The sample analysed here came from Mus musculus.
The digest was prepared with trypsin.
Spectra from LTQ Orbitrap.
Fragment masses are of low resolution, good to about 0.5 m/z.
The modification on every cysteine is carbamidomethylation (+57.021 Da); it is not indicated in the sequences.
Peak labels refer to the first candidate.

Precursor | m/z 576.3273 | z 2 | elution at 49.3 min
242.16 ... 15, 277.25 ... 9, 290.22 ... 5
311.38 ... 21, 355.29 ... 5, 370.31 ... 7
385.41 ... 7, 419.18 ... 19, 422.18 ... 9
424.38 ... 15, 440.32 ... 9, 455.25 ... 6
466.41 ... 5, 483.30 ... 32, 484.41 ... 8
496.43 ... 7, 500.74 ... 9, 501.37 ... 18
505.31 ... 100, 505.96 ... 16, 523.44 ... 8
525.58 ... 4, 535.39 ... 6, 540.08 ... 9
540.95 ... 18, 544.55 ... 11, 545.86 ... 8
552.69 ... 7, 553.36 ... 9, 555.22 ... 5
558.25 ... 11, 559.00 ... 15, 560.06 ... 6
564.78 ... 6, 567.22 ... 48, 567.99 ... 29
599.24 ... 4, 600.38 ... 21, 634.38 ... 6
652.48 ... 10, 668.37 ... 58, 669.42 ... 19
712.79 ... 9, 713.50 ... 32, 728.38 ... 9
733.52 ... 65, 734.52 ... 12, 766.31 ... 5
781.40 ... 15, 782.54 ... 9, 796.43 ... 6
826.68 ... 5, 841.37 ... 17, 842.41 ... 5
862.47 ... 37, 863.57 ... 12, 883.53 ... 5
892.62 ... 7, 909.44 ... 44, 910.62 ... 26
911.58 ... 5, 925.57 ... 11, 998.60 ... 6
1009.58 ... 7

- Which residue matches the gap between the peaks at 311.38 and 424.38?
  The match is leucine or isoleucine (L/I): gap 113.00, residue mass 113.08.

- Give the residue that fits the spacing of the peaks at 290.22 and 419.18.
  The gap comes to 128.96. The residue that fits is glutamate (E), residue mass 129.04.

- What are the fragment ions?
  311.38: y3 +SAK[Label:13C(6)]
424.38: y4 +I
523.44: y5 +V
733.52: y7 +PI
862.47: y8 +E
1009.58: y9 +M[Oxidation]
505.31: y9 2+
540.95: y10 2+ +A
290.22: b3 +AAM[Oxidation]
419.18: b4 +E
728.38: b7 +PIV
841.37: b8 +I
567.22: p-H2O 2+
734.52: y7 M+1
842.41: b8 M+1
863.57: y8 M+1

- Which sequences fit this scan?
  AAM[Oxidation]EPIVISAK[Label:13C(6)]
Reliability: 0.99
Not ruled out: none in contention

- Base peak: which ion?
  m/z 505.31 is identified as y9 2+, representing the last 9 residues (MEPIVISAK), charge 2+.

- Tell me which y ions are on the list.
  y3, y4, y5, y7, y8, y9 and y10.

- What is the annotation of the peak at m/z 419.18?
  The peak at m/z 419.18 comes from b4, that is, the first 4 residues (AAME), charge 1+.